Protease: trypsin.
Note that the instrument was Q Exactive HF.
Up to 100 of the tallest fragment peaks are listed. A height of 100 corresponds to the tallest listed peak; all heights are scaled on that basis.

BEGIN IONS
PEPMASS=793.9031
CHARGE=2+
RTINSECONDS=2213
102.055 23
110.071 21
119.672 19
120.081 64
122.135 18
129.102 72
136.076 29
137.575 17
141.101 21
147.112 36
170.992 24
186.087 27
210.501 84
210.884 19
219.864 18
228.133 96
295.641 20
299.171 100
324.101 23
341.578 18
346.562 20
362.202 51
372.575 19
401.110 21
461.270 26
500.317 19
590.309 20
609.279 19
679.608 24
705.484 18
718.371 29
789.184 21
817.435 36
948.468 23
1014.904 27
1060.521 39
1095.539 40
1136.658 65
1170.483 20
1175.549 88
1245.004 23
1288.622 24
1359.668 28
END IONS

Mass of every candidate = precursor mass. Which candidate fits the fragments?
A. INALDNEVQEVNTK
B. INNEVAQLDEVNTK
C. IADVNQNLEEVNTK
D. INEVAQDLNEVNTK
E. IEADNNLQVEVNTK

Answer: A (INALDNEVQEVNTK). Matched b and y fragment ions: 12 for A, 6 for B, 4 for C, 8 for D and 5 for E.

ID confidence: high, 99%
Ions assigned:
299.171,b3+
228.133,b2+
1175.549,y10+
129.102,y1-H2O+
362.202,y3+
1060.521,y9+
817.435,y7+
147.112,y1+
718.371,y6+
1359.668,y12+
461.270,y4+
1288.622,y11+
102.055,Imm-E
590.309,y5+